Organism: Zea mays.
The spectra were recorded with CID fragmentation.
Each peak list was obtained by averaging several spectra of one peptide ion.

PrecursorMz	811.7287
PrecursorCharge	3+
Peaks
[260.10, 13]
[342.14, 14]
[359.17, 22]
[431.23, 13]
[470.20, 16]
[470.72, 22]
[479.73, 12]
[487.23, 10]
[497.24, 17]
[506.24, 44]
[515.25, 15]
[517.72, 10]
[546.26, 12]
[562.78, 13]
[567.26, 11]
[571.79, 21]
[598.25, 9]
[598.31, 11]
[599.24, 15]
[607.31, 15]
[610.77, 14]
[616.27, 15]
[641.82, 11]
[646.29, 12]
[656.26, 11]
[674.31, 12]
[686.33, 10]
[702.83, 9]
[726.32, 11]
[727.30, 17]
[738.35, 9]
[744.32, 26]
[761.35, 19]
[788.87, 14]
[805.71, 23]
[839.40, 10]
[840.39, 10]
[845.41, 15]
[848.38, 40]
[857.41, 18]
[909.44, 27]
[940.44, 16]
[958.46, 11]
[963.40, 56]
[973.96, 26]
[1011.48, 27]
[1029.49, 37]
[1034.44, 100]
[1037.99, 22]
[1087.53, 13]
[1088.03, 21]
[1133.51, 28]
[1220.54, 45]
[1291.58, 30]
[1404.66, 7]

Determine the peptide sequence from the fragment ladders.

Precursor at m/z 811.7287 and 3+, hence neutral mass 2432.164 Da.

Reading the y ions from the C-terminus, with water plus a proton (19.018) as the start:
y ion 431.23: +412.21 = a gap of unknown composition
y ion 546.26: +115.03 = D
y ion 674.31: +128.05 = Q
y ion 761.35: +87.04 = S
y ion 848.38: +87.03 = S
y ion 963.40: +115.02 = D
y ion 1034.44: +71.04 = A
y ion 1133.51: +99.07 = V
y ion 1220.54: +87.03 = S
y ion 1291.58: +71.04 = A
y ion 1404.66: +113.08 = L/I
Delta (MH+ - last y): 1028.51 = a gap of unknown composition

b ions in order from the N-terminus, measured from a proton (1.007):
b2 260.10: +259.09 = a gap that fits C + R, or M + Q (order open)
b3 359.17: +99.07 = V
b4 487.23: +128.06 = Q
b5 616.27: +129.04 = E
b ion 744.32: +128.05 = a gap that fits Q, or A + G (order open)
b ion 857.41: +113.09 = L/I
b ion 958.46: +101.05 = T
b ion 1029.49: +71.03 = A

From these steps alone: <gap 259.09>VQE<gap 128.05>LTALASVADSSQD<gap 412.21>. Each L may be isoleucine.

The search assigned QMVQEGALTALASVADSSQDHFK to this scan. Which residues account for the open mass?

259.09: QM, 259.099 by calculation
128.05: GA, 128.059 by calculation
412.21: HFK, 412.222 by calculation
Its calculated mass is 2432.164 Da, and the precursor gives 2432.164.

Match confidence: 0.99
Peaks accounted for:
ion	m/z
b2	260.10
b3-NH3	342.14
b3	359.17
y3	431.23
b4-NH3	470.20
b4	487.23
y9(2+)	517.72
y4	546.26
y10(2+)	567.26
b5-H2O	598.25
b5-NH3	599.24
y11(2+)	610.77
b5	616.27
y12(2+)	646.29
b6-NH3	656.26
y5	674.31
y13(2+)	702.83
b7-H2O	726.32
b7-NH3	727.30
y14(2+)	738.35
b7	744.32
y6	761.35
y15(2+)	788.87
prec-H2O(3+)	805.71
b8-H2O	839.40
b8-NH3	840.39
y16(2+)	845.41
y7	848.38
b8	857.41
y18(2+)	909.44
b9-H2O	940.44
b9	958.46
y8	963.40
y19(2+)	973.96
b10-H2O	1011.48
b10	1029.49
y9	1034.44
y20(2+)	1037.99
y21(2+)	1087.53
y21(2+) iso1	1088.03
y10	1133.51
y11	1220.54
y12	1291.58
y13	1404.66